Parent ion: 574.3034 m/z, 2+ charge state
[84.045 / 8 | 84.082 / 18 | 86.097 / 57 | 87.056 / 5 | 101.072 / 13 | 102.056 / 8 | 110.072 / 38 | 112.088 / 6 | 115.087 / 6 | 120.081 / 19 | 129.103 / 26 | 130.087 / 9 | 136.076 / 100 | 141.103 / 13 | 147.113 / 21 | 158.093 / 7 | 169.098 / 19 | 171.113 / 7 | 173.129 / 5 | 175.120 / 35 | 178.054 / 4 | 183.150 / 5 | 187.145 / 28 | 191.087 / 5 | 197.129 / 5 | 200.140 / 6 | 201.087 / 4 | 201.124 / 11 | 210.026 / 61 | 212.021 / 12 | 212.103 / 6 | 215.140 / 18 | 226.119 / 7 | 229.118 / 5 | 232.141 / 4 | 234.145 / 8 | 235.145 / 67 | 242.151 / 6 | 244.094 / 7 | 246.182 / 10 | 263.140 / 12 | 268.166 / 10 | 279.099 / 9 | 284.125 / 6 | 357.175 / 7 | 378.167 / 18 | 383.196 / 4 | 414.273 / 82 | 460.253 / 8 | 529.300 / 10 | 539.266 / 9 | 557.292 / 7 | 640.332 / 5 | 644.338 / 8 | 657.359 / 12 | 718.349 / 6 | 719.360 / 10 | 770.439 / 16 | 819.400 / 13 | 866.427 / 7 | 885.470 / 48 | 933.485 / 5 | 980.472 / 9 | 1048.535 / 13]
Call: VYDLQDPAVK (99%)
PTMs: none; Molecular formula: C52H82N12O17; Calculated mass: 1146.5921 Da; Error: +0.1 ppm; Explained intensity: 63%; Residues the ladder does not order: P7-A8
Interpreted peaks:
136.076	immonium Y
414.273	y4
235.145	a2
86.097	immonium L/I
885.470	y8
129.103	y1-H2O
147.113	y1
169.098	internal PA
378.167	b3
84.082	immonium K-NH3
770.439	y7
101.072	immonium Q
1048.535	y9
141.103	internal PA-CO
263.140	b2
657.359	y6
201.124	internal DL-CO
529.300	y5
268.166	internal PAV
246.182	y2
130.087	y1-NH3
279.099	internal YD
84.045	immonium Q-NH3
171.113	internal AV
357.175	internal DLQ
244.094	internal QD
284.125	internal DPA
242.151	internal LQ
640.332	y6-NH3
229.118	internal DL
383.196	internal DPAV

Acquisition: The sample derives from Streptomyces rimosus subsp. rimosus. The sample: material: cells. The peptides come from proteins digested with trypsin. Spectrometer: Q Exactive HF. Note that fragments of known charge are reported as if singly charged.